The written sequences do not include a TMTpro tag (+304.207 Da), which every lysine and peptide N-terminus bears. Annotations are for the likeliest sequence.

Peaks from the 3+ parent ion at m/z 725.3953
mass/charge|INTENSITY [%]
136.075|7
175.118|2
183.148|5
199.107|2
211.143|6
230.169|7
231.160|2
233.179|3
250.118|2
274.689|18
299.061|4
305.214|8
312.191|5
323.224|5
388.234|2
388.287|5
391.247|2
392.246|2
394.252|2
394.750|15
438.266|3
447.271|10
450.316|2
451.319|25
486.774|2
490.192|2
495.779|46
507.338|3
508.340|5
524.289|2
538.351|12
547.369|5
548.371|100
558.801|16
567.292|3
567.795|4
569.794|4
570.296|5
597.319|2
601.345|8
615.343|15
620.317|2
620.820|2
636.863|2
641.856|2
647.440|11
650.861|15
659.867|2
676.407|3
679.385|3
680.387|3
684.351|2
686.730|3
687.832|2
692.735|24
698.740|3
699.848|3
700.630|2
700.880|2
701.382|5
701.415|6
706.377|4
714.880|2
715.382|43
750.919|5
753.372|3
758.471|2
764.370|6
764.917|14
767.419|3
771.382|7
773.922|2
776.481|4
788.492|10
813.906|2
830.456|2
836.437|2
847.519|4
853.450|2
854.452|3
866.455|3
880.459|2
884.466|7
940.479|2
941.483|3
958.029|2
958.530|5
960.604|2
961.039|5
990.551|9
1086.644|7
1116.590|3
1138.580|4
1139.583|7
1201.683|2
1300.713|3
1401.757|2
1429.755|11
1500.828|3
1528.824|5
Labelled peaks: y1 +K at 451.319; y2 +P at 548.371; y2²⁺ at 274.689; y3 +V at 647.440; y4 +E at 776.481; y5 +A at 847.519; y6 +L at 960.604; b1²⁺ +R at 231.160; b4 +LVD at 788.492; b4²⁺ at 394.750; b5²⁺ +S at 438.266; b6 +D at 990.551; b6²⁺ at 495.779; b7²⁺ +G at 524.289; b10²⁺ +S(+79.97)LA at 699.848; b11²⁺ +E at 764.370; b12²⁺ +V at 813.906; y4-H2O at 758.471; y8-H3PO4 at 1086.644; y9-H3PO4 at 1201.683; y9-H3PO4²⁺ at 601.345; b6-H2O²⁺ at 486.774; b8-H3PO4 at 1116.590; b8-H3PO4²⁺ at 558.801; b9-H3PO4²⁺ at 615.343; b10-H3PO4 at 1300.713; b10-H3PO4²⁺ at 650.861; b11-H3PO4 at 1429.755; b11-H3PO4²⁺ at 715.382; b12-H3PO4 at 1528.824; b12-H3PO4²⁺ at 764.917; p-H3PO4³⁺ at 692.735; intact tag at 305.214
Match: RLVDSDGS(+79.97)LAEVPK, 99%
Chemical formula: C79[13C]14H159N20[15N]4O32P
Precursor error: -0.0 ppm
Precursor neutral mass: 2173.164 Da
Residues whose order the peaks leave open: L2-D4

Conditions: The sample: fraction: 1. Proteolysis was carried out with trypsin. Dissociation method: HCD.